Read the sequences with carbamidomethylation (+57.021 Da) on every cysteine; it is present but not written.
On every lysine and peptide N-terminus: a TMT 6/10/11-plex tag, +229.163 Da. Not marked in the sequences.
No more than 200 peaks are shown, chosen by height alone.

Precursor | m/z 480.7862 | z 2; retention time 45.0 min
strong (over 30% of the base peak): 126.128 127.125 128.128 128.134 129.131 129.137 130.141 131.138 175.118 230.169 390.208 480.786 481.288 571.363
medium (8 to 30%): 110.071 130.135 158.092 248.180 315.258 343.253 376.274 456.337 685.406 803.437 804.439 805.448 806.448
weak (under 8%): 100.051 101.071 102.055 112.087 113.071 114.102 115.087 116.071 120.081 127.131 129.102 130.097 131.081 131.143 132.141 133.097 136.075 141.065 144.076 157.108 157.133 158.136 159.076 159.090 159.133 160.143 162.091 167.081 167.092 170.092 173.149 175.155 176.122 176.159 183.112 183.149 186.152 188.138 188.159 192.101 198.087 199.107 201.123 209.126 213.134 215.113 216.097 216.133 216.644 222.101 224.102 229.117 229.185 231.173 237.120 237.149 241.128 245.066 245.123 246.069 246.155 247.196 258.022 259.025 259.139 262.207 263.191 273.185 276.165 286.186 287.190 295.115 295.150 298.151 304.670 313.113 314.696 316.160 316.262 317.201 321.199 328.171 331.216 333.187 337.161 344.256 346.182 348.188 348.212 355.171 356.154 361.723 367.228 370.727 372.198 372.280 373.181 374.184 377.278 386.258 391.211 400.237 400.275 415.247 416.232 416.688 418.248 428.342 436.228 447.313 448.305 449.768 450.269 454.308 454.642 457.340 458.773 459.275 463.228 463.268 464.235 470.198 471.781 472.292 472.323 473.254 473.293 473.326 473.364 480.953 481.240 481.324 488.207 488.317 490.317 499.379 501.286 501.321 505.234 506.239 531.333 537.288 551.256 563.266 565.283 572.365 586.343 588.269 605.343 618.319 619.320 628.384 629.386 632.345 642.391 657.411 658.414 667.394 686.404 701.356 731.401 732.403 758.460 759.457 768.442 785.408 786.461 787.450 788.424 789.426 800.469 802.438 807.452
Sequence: LLDGGTR - 0.99
PTMs: only the fixed ones; Bond coverage: 6 of 6; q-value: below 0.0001; Taxon: Mus musculus
Marked peaks: 112.087: immonium R-NH3 | 126.128: reporter ion | 127.125: reporter ion | 127.131: reporter ion | 128.128: reporter ion | 128.134: reporter ion | 129.131: reporter ion | 129.137: reporter ion | 130.135: reporter ion | 130.141: reporter ion | 131.081: internal GT-CO | 131.138: reporter ion | 131.143: reporter ion | 132.141: reporter ion M+1 | 141.065: internal GT-H2O | 157.108: y1-H2O | 158.092: y1-NH3 | 159.076: internal GT | 175.118: y1 | 176.122: y1 M+1 | 198.087: internal GGT-H2O | 201.123: internal LD-CO | 216.097: internal GGT | 229.117: internal LD | 230.169: tag ion | 231.173: tag ion M+1 | 259.139: y2-NH3 | 276.165: y2 | 315.258: a1 | 316.160: y3-NH3 | 316.262: a1 M+1 | 333.187: y3 | 343.253: b1 | 344.256: b1 M+1 | 372.198: y4-H2O | 373.181: y4-NH3 | 374.184: y4-NH3 M+1 | 390.208: y4 | 391.211: y4 M+1 | 428.342: a2 | 456.337: b2 | 457.340: b2 M+1 | 471.781: prec-H2O²⁺ | 480.786: prec²⁺ | 481.288: prec²⁺ M+1 | 488.207: y5-NH3 | 505.234: y5 | 506.239: y5 M+1 | 571.363: b3 | 572.365: b3 M+1 | 618.319: y6 | 619.320: y6 M+1 | 628.384: b4 | 629.386: b4 M+1 | 657.411: a5 | 658.414: a5 M+1 | 667.394: b5-H2O | 685.406: b5 | 686.404: b5 M+1 | 758.460: a6 | 759.457: a6 M+1 | 768.442: b6-H2O | 786.461: b6

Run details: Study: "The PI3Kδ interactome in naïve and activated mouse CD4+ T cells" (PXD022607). Origin (species): Mus musculus. Cleaved with trypsin. Spectra from Q Exactive Plus, fragmentation method HCD.